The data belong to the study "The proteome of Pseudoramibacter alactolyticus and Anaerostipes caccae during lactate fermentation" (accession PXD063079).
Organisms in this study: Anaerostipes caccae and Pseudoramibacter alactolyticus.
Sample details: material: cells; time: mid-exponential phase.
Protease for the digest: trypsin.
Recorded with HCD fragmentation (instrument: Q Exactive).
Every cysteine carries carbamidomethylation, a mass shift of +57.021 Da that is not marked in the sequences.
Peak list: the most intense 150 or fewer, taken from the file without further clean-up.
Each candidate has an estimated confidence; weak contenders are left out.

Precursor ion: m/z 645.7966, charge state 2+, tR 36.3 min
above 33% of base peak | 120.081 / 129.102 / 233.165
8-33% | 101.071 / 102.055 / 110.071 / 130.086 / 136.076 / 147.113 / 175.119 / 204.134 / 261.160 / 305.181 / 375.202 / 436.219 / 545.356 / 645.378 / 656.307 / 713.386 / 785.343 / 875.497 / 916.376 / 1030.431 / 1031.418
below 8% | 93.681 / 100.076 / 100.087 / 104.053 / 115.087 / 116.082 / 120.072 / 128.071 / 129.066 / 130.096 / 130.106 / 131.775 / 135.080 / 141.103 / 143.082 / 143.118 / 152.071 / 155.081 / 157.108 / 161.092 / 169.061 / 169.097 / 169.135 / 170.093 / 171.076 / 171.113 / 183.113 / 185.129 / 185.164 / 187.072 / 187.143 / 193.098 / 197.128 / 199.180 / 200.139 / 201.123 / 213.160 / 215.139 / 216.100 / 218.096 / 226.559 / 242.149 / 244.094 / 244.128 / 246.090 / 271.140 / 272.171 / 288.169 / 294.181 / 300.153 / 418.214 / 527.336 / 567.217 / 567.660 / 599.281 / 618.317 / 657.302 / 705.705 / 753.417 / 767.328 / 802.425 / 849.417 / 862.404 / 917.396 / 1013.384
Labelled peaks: 147.11 y1 +K | 204.13 y2 +G | 305.18 y3 +T | 436.22 y4 +M | 599.28 y5 +Y | 656.31 y6 +G | 785.34 y7 +E | 1030.43 y9 +NM | 261.16 b2 +FI | 375.20 b3 +N | 129.10 y1-H2O | 130.09 y1-NH3 | 418.21 y4-H2O | 233.17 a2 | 169.06 EG-H2O internal | 187.07 EG internal | 218.10 NM-CO internal | 246.09 NM internal | 102.06 immonium E | 104.05 immonium M | 120.08 immonium F | 136.08 immonium Y | 130.11 y1-H2O isotope
Candidate: FINMEGYMTGK
Est. probability: 0.99
Competing matches: none close
Modified residues: none; Calculated mass: 1289.5784 Da; Intensity explained: 56%; Cleavages seen: 9 of 10; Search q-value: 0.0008; Protein match: Pyridine nucleotide-disulfide oxidoreductase (HMP0721_2297, E6MJW2); Residues: 146-156; Species: Pseudoramibacter alactolyticus; Precursor neutral mass: 1289.579 Da; Residues the ladder does not order: F1-I2